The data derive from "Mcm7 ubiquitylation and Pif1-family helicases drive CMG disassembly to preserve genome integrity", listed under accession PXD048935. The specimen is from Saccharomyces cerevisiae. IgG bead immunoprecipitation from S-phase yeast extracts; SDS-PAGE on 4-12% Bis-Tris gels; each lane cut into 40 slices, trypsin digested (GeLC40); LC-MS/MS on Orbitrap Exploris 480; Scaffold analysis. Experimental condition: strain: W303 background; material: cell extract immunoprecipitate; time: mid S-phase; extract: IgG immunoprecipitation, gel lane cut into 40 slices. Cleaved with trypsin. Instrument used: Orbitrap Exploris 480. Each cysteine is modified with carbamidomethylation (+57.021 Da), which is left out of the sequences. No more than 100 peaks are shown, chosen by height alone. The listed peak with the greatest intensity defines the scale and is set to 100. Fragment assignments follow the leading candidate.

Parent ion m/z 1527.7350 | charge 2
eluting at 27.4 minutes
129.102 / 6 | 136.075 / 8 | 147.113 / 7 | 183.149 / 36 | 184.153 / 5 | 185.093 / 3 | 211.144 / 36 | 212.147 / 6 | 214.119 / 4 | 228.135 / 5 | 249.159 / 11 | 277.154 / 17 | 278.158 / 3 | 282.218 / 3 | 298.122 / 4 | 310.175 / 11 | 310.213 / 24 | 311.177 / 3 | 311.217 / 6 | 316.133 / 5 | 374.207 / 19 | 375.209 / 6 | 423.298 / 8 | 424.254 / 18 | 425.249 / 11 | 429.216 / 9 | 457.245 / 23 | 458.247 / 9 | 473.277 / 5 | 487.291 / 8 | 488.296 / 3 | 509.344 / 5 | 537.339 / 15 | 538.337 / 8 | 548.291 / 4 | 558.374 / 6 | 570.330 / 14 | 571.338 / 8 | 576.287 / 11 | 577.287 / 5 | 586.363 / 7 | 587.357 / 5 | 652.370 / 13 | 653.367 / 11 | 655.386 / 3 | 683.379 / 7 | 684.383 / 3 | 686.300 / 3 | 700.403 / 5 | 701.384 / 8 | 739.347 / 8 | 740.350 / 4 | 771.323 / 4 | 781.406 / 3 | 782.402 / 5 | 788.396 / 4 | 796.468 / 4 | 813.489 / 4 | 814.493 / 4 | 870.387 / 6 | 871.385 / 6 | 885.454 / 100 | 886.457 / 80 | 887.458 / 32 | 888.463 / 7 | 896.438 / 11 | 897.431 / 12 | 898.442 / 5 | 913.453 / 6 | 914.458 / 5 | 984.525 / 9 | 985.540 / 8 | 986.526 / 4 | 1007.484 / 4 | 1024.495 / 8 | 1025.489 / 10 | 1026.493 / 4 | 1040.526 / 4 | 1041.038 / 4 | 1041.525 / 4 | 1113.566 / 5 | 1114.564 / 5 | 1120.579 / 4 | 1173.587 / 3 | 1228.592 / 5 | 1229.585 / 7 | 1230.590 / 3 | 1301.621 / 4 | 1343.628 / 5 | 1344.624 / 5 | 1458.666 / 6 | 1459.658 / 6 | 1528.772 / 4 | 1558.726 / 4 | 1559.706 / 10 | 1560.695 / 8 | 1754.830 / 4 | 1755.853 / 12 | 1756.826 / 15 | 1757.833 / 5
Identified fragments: y1-H2O = 129.102, Y immonium = 136.075, y1 = 147.113, a2 = 249.159, b2 = 277.154, b2 13C = 278.158, internal PSM-H2O = 298.122, y2 = 310.175, internal PIV = 310.213, y2 13C = 311.177, internal PIV 13C = 311.217, internal PSM = 316.133, b3 = 374.207, b3 13C = 375.209, internal PIVN = 424.254, internal PSML = 429.216, y3 = 457.245, y3 13C = 458.247, internal YPIV = 473.277, b4 = 487.291, b4 13C = 488.296, internal PIVNL = 537.339, internal PIVNL 13C = 538.337, y4 = 570.330, y4 13C = 571.338, internal PSMLF = 576.287, internal PSMLF 13C = 577.287, b5 = 586.363, internal PIVNLD = 652.370, b6-NH3 = 683.379, b6-NH3 13C = 684.383, b6 = 700.403, internal PSMLFY = 739.347, internal PSMLFY 13C = 740.350, y6 = 788.396, b7-NH3 = 796.468, b7 = 813.489, b7 13C = 814.493, y7 = 885.454, y7 13C = 886.457, y7 13C2 = 887.458, y7 13C3 = 888.463, y8 = 984.525, b9-NH3 = 1040.526, b9-NH3 13C = 1041.525, y9 = 1113.566, y9 13C = 1114.564, y10 = 1228.592, y10 13C = 1229.585, y10 13C2 = 1230.590, y11 = 1343.628, y11 13C = 1344.624, y15 = 1754.830
First choice: LYPIVNLDEDQPVTNDDEVPSMLFYK
Match confidence: 0.99
Modifications: none
Chemical formula: C138H208N30O46S
Monoisotopic mass: 3053.4580 Da
Error: -0.8 ppm
Intensity explained: 64%
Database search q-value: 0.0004
Protein's organism: Saccharomyces cerevisiae
Observed mass: 3053.455 Da